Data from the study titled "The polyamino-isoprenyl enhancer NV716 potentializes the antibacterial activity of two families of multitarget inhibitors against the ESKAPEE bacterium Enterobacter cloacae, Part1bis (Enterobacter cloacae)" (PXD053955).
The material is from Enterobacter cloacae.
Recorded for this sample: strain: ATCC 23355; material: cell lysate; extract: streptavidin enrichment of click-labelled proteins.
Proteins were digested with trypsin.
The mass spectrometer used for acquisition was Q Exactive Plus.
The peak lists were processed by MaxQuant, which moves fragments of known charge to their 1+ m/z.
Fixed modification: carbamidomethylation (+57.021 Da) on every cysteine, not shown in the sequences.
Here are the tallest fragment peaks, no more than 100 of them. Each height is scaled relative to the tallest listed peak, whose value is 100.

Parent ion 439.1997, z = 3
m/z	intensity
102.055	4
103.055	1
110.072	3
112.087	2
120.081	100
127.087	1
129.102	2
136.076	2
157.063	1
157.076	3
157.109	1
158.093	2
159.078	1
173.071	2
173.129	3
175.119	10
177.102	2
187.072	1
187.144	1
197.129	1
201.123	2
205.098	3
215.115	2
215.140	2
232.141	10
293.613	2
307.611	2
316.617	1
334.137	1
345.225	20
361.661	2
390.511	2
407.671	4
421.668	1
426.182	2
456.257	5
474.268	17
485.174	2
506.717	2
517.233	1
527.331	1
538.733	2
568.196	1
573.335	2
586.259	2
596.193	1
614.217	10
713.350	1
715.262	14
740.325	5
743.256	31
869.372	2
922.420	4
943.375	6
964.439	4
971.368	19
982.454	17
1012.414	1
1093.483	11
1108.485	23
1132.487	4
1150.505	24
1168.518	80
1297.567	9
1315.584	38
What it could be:
1. FGEIEEVELGR with a calcium ion in place of two protons (+37.947 Da); the site is not settled (confidence 0.90)
Measured neutral mass: 1314.577 Da
Ions assigned:
y1 175.119
y2 232.141
y3 345.225
y4 474.268
y5 573.335
y7 869.372
y8 982.454
y10 1168.518
b2 205.098
b3 334.137
b5 614.217
b6 743.256
b8 971.368
y1-H2O 157.109
y1-NH3 158.093
y2-NH3 215.115
y4-H2O 456.257
y7-H2O^2 426.182
y8-H2O 964.439
y9-H2O 1093.483
y10-H2O 1150.505
a2 177.102
a6 715.262
a8 943.375
parent 1315.584
int(GE-CO) 159.078
int(GE) 187.072
immonium E 102.055
immonium R-NH3 112.087
immonium F 120.081